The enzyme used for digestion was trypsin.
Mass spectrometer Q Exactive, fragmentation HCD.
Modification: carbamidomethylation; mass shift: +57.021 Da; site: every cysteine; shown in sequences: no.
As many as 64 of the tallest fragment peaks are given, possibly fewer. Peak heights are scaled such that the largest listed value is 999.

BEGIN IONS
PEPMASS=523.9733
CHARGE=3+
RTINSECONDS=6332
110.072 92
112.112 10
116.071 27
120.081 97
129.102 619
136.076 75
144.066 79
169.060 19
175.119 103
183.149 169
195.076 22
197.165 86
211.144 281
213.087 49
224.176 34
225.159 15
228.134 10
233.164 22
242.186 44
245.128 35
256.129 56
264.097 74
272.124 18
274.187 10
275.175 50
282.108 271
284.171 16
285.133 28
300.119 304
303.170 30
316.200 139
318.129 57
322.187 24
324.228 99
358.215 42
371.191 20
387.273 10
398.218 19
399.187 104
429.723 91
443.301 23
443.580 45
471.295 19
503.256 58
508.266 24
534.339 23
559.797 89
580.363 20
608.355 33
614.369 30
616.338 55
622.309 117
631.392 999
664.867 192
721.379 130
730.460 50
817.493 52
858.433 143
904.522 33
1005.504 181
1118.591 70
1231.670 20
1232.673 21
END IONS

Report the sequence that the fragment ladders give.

With m/z 523.9733 and charge 3+, the precursor has a neutral mass of 1568.898 Da.

Start at 19.018 (water plus a proton) and follow the y series from the C-terminus:
y1 175.119: +156.101 = R
y2 322.187: +147.068 = F
y3 508.266: +186.079 = W
y4 622.309: +114.043 = N
y5 721.379: +99.070 = V
y6 858.433: +137.054 = H
y7 1005.504: +147.071 = F
y8 1118.591: +113.087 = L/I
y9 1231.670: +113.079 = L/I
How far from the last y ion to MH+? 338.24 = a gap, not read here

These singly charged ions give only part of the sequence: <338.24>LLFHVNWFR. Any L could be I.

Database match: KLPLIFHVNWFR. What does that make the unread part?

KLP weighs 338.232, for the gap of 338.24.
Whole peptide: calculated 1568.898 Da, measured 1568.898.

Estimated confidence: confident, 99%
Ions assigned:
y(1): 175.119
y(2): 322.187
y(3): 508.266
y(4): 622.309
y(5): 721.379
y(6): 858.433
y(6) 2+: 429.723
y(7): 1005.504
y(7) 2+: 503.256
y(8): 1118.591
y(8) 2+: 559.797
y(9): 1231.670
y(9) 2+: 616.338
y(10) 2+: 664.867
y(10) 3+: 443.580
b(2): 242.186
b(2)-H2O: 224.176
b(2)-NH3: 225.159
int LPL: 324.228
int IFH: 398.218
int PLIF: 471.295
int PLIFH: 608.355
imm(H): 110.072
imm(F): 120.081
y(9) 13C: 1232.673